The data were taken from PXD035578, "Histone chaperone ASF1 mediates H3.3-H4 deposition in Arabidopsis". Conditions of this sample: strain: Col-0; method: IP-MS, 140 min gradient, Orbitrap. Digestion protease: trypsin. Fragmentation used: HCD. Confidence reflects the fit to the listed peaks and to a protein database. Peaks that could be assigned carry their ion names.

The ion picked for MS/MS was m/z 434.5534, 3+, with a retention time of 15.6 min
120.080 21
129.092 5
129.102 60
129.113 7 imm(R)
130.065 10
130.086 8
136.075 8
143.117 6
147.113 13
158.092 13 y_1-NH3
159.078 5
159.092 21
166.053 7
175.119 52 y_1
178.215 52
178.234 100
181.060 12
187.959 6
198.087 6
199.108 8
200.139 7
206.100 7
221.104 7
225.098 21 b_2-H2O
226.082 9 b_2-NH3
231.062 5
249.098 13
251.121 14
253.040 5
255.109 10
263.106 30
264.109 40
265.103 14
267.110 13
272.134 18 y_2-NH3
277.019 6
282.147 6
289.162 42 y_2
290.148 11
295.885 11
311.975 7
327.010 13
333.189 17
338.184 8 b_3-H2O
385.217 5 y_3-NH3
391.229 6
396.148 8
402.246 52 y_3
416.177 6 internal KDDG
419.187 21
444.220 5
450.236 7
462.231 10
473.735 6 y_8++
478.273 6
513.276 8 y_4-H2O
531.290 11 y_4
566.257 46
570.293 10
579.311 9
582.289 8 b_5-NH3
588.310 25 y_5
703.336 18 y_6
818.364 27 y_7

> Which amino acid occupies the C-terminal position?
Arginine, R.

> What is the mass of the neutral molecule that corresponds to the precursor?
It comes to 1300.638 Da, via (m/z − 1.00728) × 3.

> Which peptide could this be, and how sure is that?
QNLKDDGELNR, probability 0.99

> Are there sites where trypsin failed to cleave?
Total missed: 1 (after K4).